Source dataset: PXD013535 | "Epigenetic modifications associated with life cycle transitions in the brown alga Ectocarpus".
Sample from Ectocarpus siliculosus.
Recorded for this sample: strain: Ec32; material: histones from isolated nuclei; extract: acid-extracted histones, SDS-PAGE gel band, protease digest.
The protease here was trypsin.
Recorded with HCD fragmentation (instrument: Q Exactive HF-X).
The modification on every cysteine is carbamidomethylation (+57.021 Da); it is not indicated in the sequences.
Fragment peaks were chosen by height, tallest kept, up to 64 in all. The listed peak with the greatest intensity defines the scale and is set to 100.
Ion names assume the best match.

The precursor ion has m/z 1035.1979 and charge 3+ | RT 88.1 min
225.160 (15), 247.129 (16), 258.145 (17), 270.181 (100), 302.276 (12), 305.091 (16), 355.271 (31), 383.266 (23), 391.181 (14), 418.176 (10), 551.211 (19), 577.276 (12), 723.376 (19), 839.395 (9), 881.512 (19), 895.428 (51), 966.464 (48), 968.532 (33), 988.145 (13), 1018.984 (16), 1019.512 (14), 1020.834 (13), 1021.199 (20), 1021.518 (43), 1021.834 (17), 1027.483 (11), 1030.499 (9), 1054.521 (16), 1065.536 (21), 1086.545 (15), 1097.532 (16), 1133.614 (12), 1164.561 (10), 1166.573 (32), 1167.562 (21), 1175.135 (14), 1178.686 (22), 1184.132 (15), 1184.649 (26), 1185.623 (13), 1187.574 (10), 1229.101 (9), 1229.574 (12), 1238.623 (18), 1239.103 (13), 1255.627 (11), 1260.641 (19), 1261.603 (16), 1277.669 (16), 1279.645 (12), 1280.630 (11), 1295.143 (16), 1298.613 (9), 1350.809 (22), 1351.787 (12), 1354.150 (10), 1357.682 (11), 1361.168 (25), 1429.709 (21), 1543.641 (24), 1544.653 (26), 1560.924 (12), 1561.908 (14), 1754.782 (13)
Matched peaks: 247.129: y2+, 391.181: y4+, 551.211: y5+, 1543.641: y14+, 1361.168: y26++, 270.181: b3+, 383.266: b4+, 1350.809: b14+, 1560.924: b16+, 1133.614: b23++, 1184.132: b24++, 1175.135: b24-H2O++, 355.271: a4+, 258.145: internal GLS, 305.091: internal CSG, 418.176: internal CSGL, 577.276: internal PGGHEV, 1544.653: y14+ isotope
Peptide matches:
1) IGVIPGIKVDTGLSPLPGGHEVETWCSGLD (90%)
Chemical formula: C138H219N35O44S | Theoretical neutral mass: 3102.5696 Da | Explained intensity: 34% | Bond coverage: 9 of 29 | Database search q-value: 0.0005 | From protein: Fructose-bisphosphate aldolase (FBA1, D7FNZ9) | Taxon: Ectocarpus siliculosus | Precursor neutral mass: 3102.572 Da | Order not fixed by the main ion series: I1-V3, P5-S14, P15-L16, P17-E23, S27-G28, L29-D30